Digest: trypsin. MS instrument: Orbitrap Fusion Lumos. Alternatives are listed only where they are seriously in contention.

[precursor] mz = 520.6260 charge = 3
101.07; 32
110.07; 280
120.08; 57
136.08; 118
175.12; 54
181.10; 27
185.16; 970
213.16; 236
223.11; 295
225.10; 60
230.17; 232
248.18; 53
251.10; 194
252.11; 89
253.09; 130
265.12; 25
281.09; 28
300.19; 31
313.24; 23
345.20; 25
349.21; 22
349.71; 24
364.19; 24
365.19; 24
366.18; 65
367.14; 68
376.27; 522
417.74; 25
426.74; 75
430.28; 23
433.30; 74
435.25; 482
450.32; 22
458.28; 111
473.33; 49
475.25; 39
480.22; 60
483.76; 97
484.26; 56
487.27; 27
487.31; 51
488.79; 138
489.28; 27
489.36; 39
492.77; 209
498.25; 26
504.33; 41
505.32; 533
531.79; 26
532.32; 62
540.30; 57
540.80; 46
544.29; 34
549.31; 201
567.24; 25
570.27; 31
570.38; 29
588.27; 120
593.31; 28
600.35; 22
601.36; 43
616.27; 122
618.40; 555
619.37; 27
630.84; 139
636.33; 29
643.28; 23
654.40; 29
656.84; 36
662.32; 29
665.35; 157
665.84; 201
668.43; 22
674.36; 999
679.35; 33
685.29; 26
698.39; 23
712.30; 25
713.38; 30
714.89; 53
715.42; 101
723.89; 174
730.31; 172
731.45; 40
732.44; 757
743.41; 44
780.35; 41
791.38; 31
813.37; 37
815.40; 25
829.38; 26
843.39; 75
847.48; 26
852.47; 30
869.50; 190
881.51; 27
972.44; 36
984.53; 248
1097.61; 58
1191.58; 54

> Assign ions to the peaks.
110.07 -> imm H | 136.08 -> imm Y | 185.16 -> a2 | 213.16 -> b2 | 223.11 -> int. SY-28 | 225.10 -> int. DH-28 | 230.17 -> cleaved tag | 251.10 -> int. SY | 252.11 -> int. HN | 253.09 -> int. DH | 300.19 -> b3 | 364.19 -> int. SYL | 365.19 -> int. HNL | 366.18 -> int. LDH | 367.14 -> int. DHN | 376.27 -> y1 | 426.74 -> y5-17^2 | 435.25 -> y5^2 | 480.22 -> int. LDHN | 483.76 -> y6-18^2 | 484.26 -> y6-17^2 | 487.31 -> y2-18 | 492.77 -> y6^2 | 505.32 -> y2 | 540.30 -> y7-18^2 | 540.80 -> y7-17^2 | 549.31 -> y7^2 | 618.40 -> y3 | 630.84 -> y8^2 | 665.35 -> y9-18^2 | 665.84 -> y9-17^2 | 674.36 -> y9^2 | 714.89 -> y10-18^2 | 715.42 -> y4-17 | 723.89 -> y10^2 | 732.44 -> y4 | 852.47 -> y5-17 | 869.50 -> y5 | 984.53 -> y6 | 1097.61 -> y7

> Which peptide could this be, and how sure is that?
LVSYLDHNLEK[TMT6plex]
Estimated confidence: 99%

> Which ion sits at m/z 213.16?
The signal at m/z 213.16 is annotated b2: the first 2 residues (LV), charge 1+.

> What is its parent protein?
Prosaposin (PSAP, A0ABI7YHN0), residues 462 to 472.

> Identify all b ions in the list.
b2 and b3.

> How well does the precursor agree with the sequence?
Error in ppm: +0.2 (calculated m/z 520.6259).